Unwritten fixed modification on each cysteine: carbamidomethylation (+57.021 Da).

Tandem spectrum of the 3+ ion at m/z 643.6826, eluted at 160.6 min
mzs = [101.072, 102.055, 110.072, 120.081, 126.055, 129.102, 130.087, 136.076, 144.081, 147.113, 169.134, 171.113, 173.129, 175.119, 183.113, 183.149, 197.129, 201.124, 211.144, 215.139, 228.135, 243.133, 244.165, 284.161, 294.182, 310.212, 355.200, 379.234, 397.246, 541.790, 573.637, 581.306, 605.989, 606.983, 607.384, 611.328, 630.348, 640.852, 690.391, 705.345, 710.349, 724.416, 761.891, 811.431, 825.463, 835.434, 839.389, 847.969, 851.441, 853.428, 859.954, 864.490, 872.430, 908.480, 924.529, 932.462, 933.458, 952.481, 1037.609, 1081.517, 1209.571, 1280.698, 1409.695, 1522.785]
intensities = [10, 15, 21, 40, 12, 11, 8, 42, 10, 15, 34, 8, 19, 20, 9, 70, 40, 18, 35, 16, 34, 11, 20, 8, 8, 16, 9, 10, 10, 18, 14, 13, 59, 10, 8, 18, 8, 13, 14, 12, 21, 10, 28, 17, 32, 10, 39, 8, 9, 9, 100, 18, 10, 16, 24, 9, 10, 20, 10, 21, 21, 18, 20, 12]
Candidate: LPPVLSLQELEEYRDK
How sure: 99%
Molecular formula: C87H141N21O28 | Calculated mass: 1928.0255 Da | Explained intensity: 65% | Protein's organism: Gallus gallus
Peak labels: 101.072 Q immonium | 102.055 E immonium | 129.102 y1-H2O | 130.087 y1-NH3 | 136.076 Y immonium | 147.113 y1 | 169.134 int(PV-CO) | 173.129 int(LS-CO) | 183.113 int(LS-H2O) | 183.149 a2 | 197.129 int(PV) | 201.124 int(LS) | 211.144 b2 | 215.139 int(EL-CO) | 243.133 int(EL) | 294.182 int(PPV) | 310.212 int(PVL) | 397.246 int(PVLS) | 573.637 y14(3+) | 581.306 y4 | 605.989 y15(3+) | 607.384 b6 | 705.345 y11(2+) | 710.349 y5 | 761.891 y12(2+) | 811.431 y13(2+) | 839.389 y6 | 851.441 y14-NH3(2+) | 859.954 y14(2+) | 908.480 y15(2+) | 952.481 y7 | 1081.517 y8 | 1209.571 y9 | 1409.695 y11 | 1522.785 y12

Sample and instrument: Experimental condition: organism: Gallus gallus; fraction: high-pH fraction 7. The protein sample was treated with trypsin for digestion. Setup: Q Exactive, HCD.